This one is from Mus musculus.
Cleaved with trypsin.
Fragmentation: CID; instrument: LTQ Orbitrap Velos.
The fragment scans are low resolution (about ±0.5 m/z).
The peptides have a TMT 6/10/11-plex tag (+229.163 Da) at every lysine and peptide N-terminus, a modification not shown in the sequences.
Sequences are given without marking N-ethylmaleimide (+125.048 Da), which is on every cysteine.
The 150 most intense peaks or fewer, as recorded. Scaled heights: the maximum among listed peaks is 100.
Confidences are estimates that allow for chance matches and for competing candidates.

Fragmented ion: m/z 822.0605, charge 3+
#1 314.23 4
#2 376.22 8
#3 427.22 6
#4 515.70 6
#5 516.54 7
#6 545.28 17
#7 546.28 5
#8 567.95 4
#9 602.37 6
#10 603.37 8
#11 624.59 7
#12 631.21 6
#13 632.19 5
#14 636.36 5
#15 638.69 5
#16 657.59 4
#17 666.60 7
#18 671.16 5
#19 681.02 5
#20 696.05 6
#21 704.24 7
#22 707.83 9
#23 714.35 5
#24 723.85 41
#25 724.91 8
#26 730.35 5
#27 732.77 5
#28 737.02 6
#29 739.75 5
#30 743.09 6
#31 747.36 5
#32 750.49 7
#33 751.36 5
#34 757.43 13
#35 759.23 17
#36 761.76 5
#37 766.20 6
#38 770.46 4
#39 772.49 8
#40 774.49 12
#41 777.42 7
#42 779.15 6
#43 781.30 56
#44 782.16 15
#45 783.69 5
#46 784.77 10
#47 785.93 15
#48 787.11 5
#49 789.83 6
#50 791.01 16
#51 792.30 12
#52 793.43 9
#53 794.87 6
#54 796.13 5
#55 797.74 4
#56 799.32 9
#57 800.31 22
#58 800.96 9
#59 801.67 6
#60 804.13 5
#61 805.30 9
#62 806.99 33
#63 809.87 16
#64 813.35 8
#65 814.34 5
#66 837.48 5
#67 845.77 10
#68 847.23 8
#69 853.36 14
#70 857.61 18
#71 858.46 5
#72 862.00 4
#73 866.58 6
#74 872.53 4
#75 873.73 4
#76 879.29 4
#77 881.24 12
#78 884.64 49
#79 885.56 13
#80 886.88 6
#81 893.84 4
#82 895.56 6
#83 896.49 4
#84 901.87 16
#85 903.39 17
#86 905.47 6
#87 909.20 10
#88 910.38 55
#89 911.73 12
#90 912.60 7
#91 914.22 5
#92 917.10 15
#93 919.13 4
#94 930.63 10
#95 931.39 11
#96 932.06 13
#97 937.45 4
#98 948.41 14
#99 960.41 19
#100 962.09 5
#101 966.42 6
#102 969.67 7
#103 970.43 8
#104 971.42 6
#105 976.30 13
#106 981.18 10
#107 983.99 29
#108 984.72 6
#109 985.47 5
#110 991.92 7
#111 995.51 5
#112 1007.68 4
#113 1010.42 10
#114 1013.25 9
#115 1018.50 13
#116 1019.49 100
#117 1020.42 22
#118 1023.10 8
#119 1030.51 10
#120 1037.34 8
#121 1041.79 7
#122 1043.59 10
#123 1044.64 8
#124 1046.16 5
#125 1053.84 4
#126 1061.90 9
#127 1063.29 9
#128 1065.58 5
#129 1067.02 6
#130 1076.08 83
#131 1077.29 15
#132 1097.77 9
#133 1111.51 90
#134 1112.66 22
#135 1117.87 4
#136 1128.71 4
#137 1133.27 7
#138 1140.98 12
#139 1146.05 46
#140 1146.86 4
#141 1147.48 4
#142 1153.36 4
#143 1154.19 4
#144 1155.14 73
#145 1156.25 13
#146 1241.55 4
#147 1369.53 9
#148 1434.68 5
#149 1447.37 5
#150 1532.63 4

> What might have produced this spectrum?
{"LSDVDRDGMLDDEEFALASH": "confident, 99%"}

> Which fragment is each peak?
{"1019.49": "b16++", "1111.51": "b18++", "1076.08": "b17++", "1155.14": "b19++", "781.30": "b12++", "910.38": "b14++", "1146.05": "b19-H2O++", "723.85": "b11++", "983.99": "b15++", "960.41": "y17++", "903.39": "y8+", "759.23": "b5+", "545.28": "b3+", "853.36": "y15++", "1018.50": "y9+", "774.49": "y7+", "1030.51": "b7+", "845.77": "b13++", "1010.42": "b16-H2O++", "1061.90": "y19++", "772.49": "b12-H2O++", "427.22": "y4+", "1434.68": "y13+", "546.28": "b3+ isotope"}

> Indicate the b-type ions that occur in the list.
b3, b5, b7, b11, b12, b13, b14, b15, b16, b17, b18 and b19.

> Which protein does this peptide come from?
EH domain-containing protein 2 (Ehd2, Q8BH64), residues 492 to 511.

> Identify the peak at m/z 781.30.
The ion b12++ gives the peak at m/z 781.30; it corresponds to the first 12 residues (LSDVDRDGMLDD), charge 2+.